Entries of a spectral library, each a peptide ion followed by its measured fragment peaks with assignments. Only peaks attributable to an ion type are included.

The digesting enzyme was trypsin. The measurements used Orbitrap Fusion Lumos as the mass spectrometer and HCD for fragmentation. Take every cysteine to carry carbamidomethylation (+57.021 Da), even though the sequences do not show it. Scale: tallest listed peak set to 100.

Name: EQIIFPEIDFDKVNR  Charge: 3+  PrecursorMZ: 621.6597
120.081 19 F immonium
175.120 5 y1
199.108 4 internal PE-CO
199.181 17 internal II-CO
227.103 11 internal PE
227.176 12 internal II
233.166 10 internal IF-CO
240.099 26 b2-H2O
241.083 5 b2-NH3
258.109 24 b2
261.161 4 internal IF
353.183 29 b3-H2O
371.194 7 b3
374.173 4 internal FPE
466.268 8 b4-H2O
503.771 6 y8²⁺
516.327 7 y4
568.293 5 y9²⁺
616.819 100 y10²⁺
690.353 64 y11²⁺
710.385 37 b6-H2O
746.895 12 y12²⁺
778.422 7 y6
803.436 8 y13²⁺
803.936 11 y13²⁺ isotope
893.449 14 y7
1006.534 11 y8
1135.578 6 y9
1232.629 16 b10
Confidence: 0.99

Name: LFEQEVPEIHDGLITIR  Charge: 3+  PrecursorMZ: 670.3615
110.072 18 H immonium
120.081 72 F immonium
175.119 32 y1
233.166 85 a2
261.160 38 b2
288.204 25 y2
632.358 100 y11²⁺
681.892 19 y12²⁺
682.394 21 y12²⁺ isotope
746.412 15 y13²⁺
801.931 20 y14-NH3²⁺
874.965 21 y15²⁺
875.465 27 y15²⁺ isotope
924.527 18 y8
948.496 17 y16²⁺
1263.708 34 y11
Confidence: 0.98